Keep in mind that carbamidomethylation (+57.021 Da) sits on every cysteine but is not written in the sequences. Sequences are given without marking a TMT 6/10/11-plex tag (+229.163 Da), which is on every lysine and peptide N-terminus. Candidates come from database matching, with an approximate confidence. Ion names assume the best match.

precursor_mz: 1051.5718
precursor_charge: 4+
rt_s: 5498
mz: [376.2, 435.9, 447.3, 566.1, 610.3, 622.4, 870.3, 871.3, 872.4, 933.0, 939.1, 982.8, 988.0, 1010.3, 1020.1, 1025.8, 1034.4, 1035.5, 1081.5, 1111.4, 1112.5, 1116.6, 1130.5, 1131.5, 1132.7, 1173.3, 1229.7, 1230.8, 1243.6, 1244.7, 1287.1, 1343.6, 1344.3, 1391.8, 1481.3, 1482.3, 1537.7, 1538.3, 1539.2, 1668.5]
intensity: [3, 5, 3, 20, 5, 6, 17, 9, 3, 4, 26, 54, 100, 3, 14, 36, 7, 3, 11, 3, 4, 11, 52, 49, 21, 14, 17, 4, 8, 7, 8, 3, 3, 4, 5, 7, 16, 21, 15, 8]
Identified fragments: {"376.2": "y1", "447.3": "y2", "610.3": "y3", "870.3": "y5", "435.9": "y5^2", "1130.5": "y7", "566.1": "y7^2", "1243.6": "y8", "622.4": "y8^2", "982.8": "b12^2", "1229.7": "b17^2", "1343.6": "b19^2", "1481.3": "b21^2", "1537.7": "b22^2", "1112.5": "y7-18", "871.3": "y5 iso1", "1244.7": "y8 iso1"}
Best match: YPSYGLNYYQQKPVALINNQFLPYPYYAK
Estimated confidence: 90%
PTMs: only the fixed ones; Formula: C195[13C]12H299N40[15N]3O50; Intensity explained: 39%; Protein: Kappa-casein (CSN3, P02668); Organism: Bos taurus; Precursor neutral mass: 4202.258 Da

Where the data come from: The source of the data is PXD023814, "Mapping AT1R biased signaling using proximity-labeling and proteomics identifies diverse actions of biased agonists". The sample material stems from Homo sapiens. The sample: material: cells (streptavidin-enriched proximity-labeled proteins); genotype: doxycycline-inducible AT1R-APEX overexpression; extract: biotin-streptavidin enrichment; method: TMT multiplexed labeling, Orbitrap. The peptides result from digestion with trypsin. For these spectra the fragmentation method was CID. Fragment masses are of low resolution, good to about 0.5 m/z.